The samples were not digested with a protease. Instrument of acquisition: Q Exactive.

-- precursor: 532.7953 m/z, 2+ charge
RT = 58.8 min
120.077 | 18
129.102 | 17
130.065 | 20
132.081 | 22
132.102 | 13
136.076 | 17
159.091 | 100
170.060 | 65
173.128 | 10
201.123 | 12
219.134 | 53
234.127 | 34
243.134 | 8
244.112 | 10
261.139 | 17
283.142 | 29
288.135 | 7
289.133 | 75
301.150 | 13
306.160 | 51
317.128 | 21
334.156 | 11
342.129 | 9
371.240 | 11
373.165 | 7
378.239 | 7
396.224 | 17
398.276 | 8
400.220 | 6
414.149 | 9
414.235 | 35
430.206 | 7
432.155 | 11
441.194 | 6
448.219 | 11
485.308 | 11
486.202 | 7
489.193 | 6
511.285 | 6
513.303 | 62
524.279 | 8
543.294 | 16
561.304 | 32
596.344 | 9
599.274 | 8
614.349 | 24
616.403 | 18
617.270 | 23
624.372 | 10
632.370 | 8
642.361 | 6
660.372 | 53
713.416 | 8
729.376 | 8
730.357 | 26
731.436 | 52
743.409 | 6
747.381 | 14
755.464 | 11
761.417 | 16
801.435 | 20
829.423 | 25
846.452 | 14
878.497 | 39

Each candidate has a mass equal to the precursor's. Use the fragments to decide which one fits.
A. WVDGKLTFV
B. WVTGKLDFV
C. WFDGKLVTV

Candidate C: WFDGKLVTV. How many b and y ions match? 1 for A, 1 for B and 7 for C.

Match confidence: 99%
Marked peaks: y2+ at 219.134 | y6+ at 616.403 | y7+ at 731.436 | y8+ at 878.497 | b2+ at 334.156 | b6+ at 747.381 | b7+ at 846.452 | y2-H2O+ at 201.123 | y7-H2O+ at 713.416 | b5-NH3+ at 617.270 | b6-H2O+ at 729.376 | b6-NH3+ at 730.357 | b7-NH3+ at 829.423 | a2+ at 306.160 | p-NH3++ at 524.279 | int DGK at 301.150 | int GKLV at 398.276 | int DGKL at 414.235 | int FDGK at 448.219 | immonium W at 159.091